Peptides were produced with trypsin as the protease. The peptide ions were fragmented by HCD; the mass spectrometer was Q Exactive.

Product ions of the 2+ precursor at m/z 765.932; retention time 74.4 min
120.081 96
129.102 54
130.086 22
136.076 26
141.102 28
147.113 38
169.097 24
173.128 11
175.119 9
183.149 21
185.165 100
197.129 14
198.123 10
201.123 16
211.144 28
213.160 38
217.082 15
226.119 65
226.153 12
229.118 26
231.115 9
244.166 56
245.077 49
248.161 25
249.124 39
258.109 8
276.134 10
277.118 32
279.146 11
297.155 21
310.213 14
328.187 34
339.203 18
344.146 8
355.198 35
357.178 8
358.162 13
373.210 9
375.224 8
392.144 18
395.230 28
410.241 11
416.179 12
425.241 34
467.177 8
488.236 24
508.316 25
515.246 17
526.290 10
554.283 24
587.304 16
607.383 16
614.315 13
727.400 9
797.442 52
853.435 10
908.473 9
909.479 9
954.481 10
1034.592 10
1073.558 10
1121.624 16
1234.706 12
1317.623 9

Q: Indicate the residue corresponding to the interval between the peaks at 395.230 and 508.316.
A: That is a gap of 113.086, so it matches leucine or isoleucine (L/I) (residue mass 113.084).

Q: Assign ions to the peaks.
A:
147.11 y1 +K
248.16 y2 +T
395.23 y3 +F
508.32 y4 +L
607.38 y5 +V
1034.59 y9
1121.62 y10 +S
1234.71 y11 +L
169.10 b2 +AP
297.16 b3 +Q
410.24 b4 +L
129.10 y1-H2O
130.09 y1-NH3
279.15 b3-H2O
141.10 a2
328.19 internal EVV
339.20 internal PQL
357.18 internal QEV
416.18 internal SAQE
120.08 imm F

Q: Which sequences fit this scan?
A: APQLSAQEVVLFTK
Match probability: 99%

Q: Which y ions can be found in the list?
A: y1, y2, y3, y4, y5, y9, y10 and y11.